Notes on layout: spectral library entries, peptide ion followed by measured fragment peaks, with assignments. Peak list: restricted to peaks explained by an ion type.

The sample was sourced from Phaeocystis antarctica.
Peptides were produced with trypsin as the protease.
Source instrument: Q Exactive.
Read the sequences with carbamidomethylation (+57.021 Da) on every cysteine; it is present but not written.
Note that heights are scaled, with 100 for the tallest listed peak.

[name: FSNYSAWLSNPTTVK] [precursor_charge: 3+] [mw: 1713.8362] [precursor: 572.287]
m/z  Abund  assignment
120.081  100  imm(F)
129.102  47  y1-18
130.086  28  y1-17
136.075  54  imm(Y)
147.112  33  y1
159.091  68  imm(W)
207.112  6  a2
235.108  7  b2
246.181  6  y2
282.144  5  internal-PTT-18
300.154  6  internal-PTT
329.220  6  y3-18
347.228  6  y3
349.150  9  b3
545.328  50  y5
659.372  10  y6
746.404  35  y7
859.479  7  y8
Match confidence: 99%

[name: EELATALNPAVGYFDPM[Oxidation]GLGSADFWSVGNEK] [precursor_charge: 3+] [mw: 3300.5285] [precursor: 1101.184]
m/z  Abund  assignment
243.133  10  internal-EL
245.094  27  internal-PM[Oxidation]
258.143  13  y2-18
259.091  25  b2
268.164  20  internal-PAV
276.154  13  y2
283.139  16  internal-NPA
302.115  24  internal-PM[Oxidation]G
325.186  6  internal-LNP
354.166  18  b3-18
372.176  18  b3
373.171  12  y3-17
382.206  9  internal-NPAV
390.195  11  y3
417.143  10  internal-DPM[Oxidation]G
425.199  12  b4-18
430.191  13  y4-17
443.209  11  b4
447.218  87  y4
488.248  11  internal-PAVGY
526.248  24  b5-18
544.266  9  b5
546.288  29  y5
597.283  28  b6-18
615.297  25  b6
633.317  78  y6
635.311  10  internal-PAVGYF
710.373  23  b7-18
728.379  16  b7
807.374  11  y15^2
819.397  35  y7
823.891  19  y16-64^2
824.401  31  b8-18
842.420  10  b8
855.890  37  y16^2
856.391  49  y16^2+i
966.468  34  y8
1081.485  33  y9
1152.525  22  y10
1239.548  24  y11
1278.575  10  y12-18
1296.582  100  y12
1409.663  11  y13
1410.665  11  y13+i
1466.680  41  y14
1646.780  19  y16-64
1710.764  25  y16
Match confidence: 99%

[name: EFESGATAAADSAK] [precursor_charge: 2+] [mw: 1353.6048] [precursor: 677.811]
m/z  Abund  assignment
101.071  20  internal-GA-28
102.055  57  a1
120.081  45  imm(F)
129.066  6  internal-GA
129.102  39  y1-18
130.087  8  y1-17
147.113  26  y1
159.077  6  internal-SA
173.093  7  internal-AT
187.071  9  internal-AD
249.124  100  a2
259.108  40  b2-18
277.119  33  b2
305.182  21  y3
388.148  10  b3-18
420.209  10  y4
491.248  32  y5
562.285  31  y6
633.321  39  y7
734.367  44  y8
805.406  9  y9
862.430  30  y10
949.456  54  y11
Match confidence: 99%

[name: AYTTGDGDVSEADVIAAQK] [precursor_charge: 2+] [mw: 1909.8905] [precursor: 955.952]
m/z  Abund  assignment
136.075  54  imm(Y)
147.112  14  y1
175.107  8  internal-TT-28
185.092  30  internal-TT-18
200.102  6  internal-AQ
203.102  12  internal-TT
207.112  60  a2
235.107  65  b2
258.144  31  y2-17
265.116  8  internal-YT
275.170  14  y2
318.143  26  b3-18
345.104  13  internal-GDGD
346.207  32  y3
375.151  13  internal-TTGD
417.245  100  y4
419.191  32  b4-18
530.328  44  y5
591.237  11  b6-18
629.399  23  y6
815.459  32  y8
944.501  23  y9
1031.538  97  y10
1130.606  32  y11
1245.642  24  y12
1302.667  39  y13
1417.682  28  y14
1474.704  46  y15
1575.746  11  y16
Match confidence: 99%